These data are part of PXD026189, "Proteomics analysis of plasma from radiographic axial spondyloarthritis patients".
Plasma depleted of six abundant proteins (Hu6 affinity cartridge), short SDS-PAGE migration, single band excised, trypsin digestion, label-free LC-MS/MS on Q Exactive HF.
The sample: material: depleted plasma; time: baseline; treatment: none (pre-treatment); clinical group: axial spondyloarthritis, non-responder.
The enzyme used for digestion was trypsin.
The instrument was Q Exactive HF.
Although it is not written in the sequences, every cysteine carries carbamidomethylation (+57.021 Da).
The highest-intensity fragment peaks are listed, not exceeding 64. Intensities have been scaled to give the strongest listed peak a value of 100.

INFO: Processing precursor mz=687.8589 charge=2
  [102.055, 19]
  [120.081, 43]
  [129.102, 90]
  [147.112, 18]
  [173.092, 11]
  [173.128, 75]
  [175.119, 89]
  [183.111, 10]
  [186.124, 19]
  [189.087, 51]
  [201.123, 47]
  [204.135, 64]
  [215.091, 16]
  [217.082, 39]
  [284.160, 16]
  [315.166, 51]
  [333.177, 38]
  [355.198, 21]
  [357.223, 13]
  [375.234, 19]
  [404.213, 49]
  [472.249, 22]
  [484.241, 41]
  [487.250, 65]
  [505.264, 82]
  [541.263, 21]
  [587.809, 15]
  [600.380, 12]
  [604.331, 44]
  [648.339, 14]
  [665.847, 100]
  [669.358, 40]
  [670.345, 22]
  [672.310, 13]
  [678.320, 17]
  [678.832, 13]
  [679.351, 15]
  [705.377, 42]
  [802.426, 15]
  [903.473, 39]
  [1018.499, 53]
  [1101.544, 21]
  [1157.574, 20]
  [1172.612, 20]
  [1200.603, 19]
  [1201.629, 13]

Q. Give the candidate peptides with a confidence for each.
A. {"TVRDTLPSCAVR": "99%"}

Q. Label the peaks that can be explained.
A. 175.119: y1 | 505.264: y4 | 802.426: y7 | 903.473: y8 | 1018.499: y9 | 587.809: y10++ | 201.123: b2 | 357.223: b3 | 472.249: b4 | 1101.544: b10 | 1200.603: b11 | 672.310: y6-NH3 | 1157.574: y10-NH3 | 183.111: b2-H2O | 669.358: b6-NH3 | 173.128: a2 | 1172.612: a11 | 679.351: precursor-NH3++

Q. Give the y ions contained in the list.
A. y1, y4, y7, y8, y9 and y10.